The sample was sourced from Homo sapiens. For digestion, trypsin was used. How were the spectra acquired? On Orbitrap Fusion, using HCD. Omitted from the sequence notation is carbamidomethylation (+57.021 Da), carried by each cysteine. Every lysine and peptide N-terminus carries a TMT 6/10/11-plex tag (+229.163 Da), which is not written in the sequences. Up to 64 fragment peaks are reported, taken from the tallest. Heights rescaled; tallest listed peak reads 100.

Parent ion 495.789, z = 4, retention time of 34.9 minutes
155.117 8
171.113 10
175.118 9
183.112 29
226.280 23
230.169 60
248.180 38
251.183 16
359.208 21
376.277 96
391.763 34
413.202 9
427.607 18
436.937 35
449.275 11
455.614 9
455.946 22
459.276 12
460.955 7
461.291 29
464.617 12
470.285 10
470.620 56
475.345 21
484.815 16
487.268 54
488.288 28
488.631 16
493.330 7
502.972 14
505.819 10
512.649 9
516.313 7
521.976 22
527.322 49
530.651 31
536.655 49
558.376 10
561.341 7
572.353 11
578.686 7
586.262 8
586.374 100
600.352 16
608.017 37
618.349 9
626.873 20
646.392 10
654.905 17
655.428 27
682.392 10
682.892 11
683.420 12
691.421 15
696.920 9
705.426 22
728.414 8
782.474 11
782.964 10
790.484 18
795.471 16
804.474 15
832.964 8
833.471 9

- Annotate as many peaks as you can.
  175.118 = y1 +R; 391.763 = y4++ +HLK; 449.275 = y5++ +D; 505.819 = y6++ +L; 626.873 = y8++ +NQ; 359.208 = b1 +E; 487.268 = b2 +Q; 600.352 = b3 +I; 728.414 = b4 +Q; 561.341 = y7-NH3++; 618.349 = y8-NH3++; 682.392 = y9-NH3++; 459.276 = a2; 572.353 = a3; 230.169 = tag ion; 682.892 = y9-NH3++ 13C

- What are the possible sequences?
  EQIQNQLDHLKR, very high

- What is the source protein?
  Zinc finger protein RFP (TRIM27, P14373), residues 141 to 152.

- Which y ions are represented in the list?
  y1, y4, y5, y6 and y8.

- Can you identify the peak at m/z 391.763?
  The m/z 391.763 peak is y4++, meaning the last 4 residues (HLKR), charge 2+.